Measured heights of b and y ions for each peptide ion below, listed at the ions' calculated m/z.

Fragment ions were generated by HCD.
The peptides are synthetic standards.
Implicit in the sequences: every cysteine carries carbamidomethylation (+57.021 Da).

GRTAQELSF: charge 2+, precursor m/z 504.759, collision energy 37
(166.086;0.63) y_1
(214.130;0.02) b_2
(253.118;0.35) y_2
(257.640;0.03) b_5²⁺
(315.178;0.02) b_3
(386.215;0.09) b_4
(422.220;0.01) b_8²⁺
(514.273;0.22) b_5
(643.316;1.00) b_6
(756.400;0.20) b_7
(843.432;0.11) b_8

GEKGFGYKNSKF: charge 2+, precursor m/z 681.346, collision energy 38
(166.086;0.21) y_1
(187.071;0.52) b_2
(294.181;0.75) y_2
(315.166;0.31) b_3
(372.188;1.00) b_4
(381.213;0.31) y_3
(495.256;0.58) y_4
(519.256;0.36) b_5
(524.267;0.05) y_9²⁺
(576.278;0.16) b_6
(588.314;0.48) y_10²⁺
(598.807;0.16) b_11²⁺
(623.351;0.52) y_5
(739.341;0.23) b_7
(786.414;0.18) y_6
(843.436;0.64) y_7
(867.436;0.18) b_8
(981.479;0.11) b_9
(990.504;0.32) y_8
(1047.526;0.84) y_9
(1068.511;0.19) b_10
(1175.621;0.15) y_10

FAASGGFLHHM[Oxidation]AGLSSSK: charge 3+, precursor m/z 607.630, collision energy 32
(147.113;0.08) y_1
(219.113;1.00) b_2
(234.145;0.11) y_2
(290.150;0.15) b_3
(321.177;0.10) y_3
(377.182;0.02) b_4
(408.209;0.16) y_4
(467.227;0.06) y_9²⁺
(521.293;0.03) y_5
(535.756;0.13) y_10²⁺
(578.314;0.08) y_6
(592.298;0.09) y_11²⁺
(649.352;0.11) y_7
(665.832;0.05) y_12²⁺
(694.343;0.11) y_13²⁺
(722.854;0.39) y_14²⁺
(766.370;0.59) y_15²⁺
(796.387;0.12) y_8
(801.888;0.85) y_16²⁺
(837.407;0.28) y_17²⁺
(933.446;0.16) y_9
(1070.505;0.09) y_10
(1183.589;0.03) y_11

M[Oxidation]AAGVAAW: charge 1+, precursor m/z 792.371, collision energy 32
(205.097;0.27) y_1
(219.080;1.00) b_2
(276.134;0.17) y_2
(290.117;0.87) b_3
(347.138;0.99) b_4
(446.207;0.79) b_5
(517.244;0.50) b_6
(588.281;0.13) b_7

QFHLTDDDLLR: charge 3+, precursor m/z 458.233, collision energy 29
(175.119;0.43) y_1
(201.147;0.07) y_3²⁺
(207.100;0.01) b_3²⁺
(288.203;1.00) y_2
(401.287;0.67) y_3
(413.193;0.16) b_3
(424.211;0.02) y_7²⁺
(516.314;0.55) y_4
(526.277;0.04) b_4
(549.283;0.09) y_9²⁺
(622.817;0.05) y_10²⁺
(631.341;0.44) y_5
(742.352;0.01) b_6
(746.368;0.43) y_6
(847.416;0.35) y_7
(857.379;0.01) b_7
(960.500;0.15) y_8
(972.406;0.04) b_8

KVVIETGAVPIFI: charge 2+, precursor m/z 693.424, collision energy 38
(132.102;0.12) y_1
(228.171;0.04) b_2
(279.170;1.00) y_2
(327.239;0.11) b_3
(364.221;0.01) b_7²⁺
(392.254;0.01) y_3
(399.740;0.03) b_8²⁺
(440.323;0.09) b_4
(489.307;0.13) y_4
(497.800;0.03) b_10²⁺
(569.366;0.07) b_5
(727.435;0.12) b_7
(798.472;0.56) b_8
(897.540;0.63) b_9
(994.593;0.04) b_10
(1107.677;0.06) b_11

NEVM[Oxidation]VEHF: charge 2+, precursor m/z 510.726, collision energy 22
(166.086;0.03) y_1
(244.093;0.69) b_2
(303.145;0.10) y_2
(339.649;0.03) y_5²⁺
(343.161;0.23) b_3
(389.184;0.12) y_6²⁺
(428.187;0.05) b_7²⁺
(432.188;0.10) y_3
(453.705;0.05) y_7²⁺
(490.197;0.07) b_4
(531.256;0.19) y_4
(589.265;0.02) b_5
(678.292;0.62) y_5
(718.308;0.02) b_6
(777.360;1.00) y_6
(855.367;0.02) b_7
(906.403;0.04) y_7

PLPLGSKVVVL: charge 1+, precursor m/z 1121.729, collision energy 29
(211.144;0.11) b_2
(308.197;0.05) b_3
(421.281;0.06) b_4
(478.302;0.07) b_5
(557.402;0.07) y_5
(565.334;0.10) b_6
(644.434;0.04) y_6
(693.429;0.38) b_7
(701.456;0.05) y_7
(792.498;0.70) b_8
(891.566;1.00) b_9
(911.592;0.40) y_9
(990.635;0.83) b_10